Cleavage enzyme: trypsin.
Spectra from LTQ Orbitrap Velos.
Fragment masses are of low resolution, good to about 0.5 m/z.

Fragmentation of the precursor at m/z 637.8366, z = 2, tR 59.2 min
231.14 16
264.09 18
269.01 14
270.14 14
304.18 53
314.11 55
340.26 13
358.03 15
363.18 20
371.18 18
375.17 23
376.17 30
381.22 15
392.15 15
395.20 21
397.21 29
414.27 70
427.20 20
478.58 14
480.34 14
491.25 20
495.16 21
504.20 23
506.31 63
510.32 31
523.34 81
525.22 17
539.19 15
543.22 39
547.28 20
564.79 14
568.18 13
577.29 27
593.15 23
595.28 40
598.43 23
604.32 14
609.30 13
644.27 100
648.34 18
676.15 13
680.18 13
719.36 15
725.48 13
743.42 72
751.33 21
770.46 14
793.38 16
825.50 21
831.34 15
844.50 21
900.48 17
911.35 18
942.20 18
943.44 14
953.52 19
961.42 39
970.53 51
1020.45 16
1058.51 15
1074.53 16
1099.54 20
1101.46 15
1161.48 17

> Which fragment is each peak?
  644.27 y6
  743.42 y7
  414.27 y4
  543.22 y5
  397.21 y4-NH3
  504.20 a5
  844.50 y8
  1161.48 y11
  1074.53 y10

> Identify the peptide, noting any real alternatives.
LSTETVTEPAAR, probability 99%

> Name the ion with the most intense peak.
The peak at m/z 644.27 is the ion y6, which here means the last 6 residues (TEPAAR), charge 1+.

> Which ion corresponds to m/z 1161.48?
Assignment for m/z 1161.48: y11, i.e. the last 11 residues (STETVTEPAAR), charge 1+.

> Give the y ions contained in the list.
y4, y5, y6, y7, y8, y10 and y11.

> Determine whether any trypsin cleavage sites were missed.
No site was missed.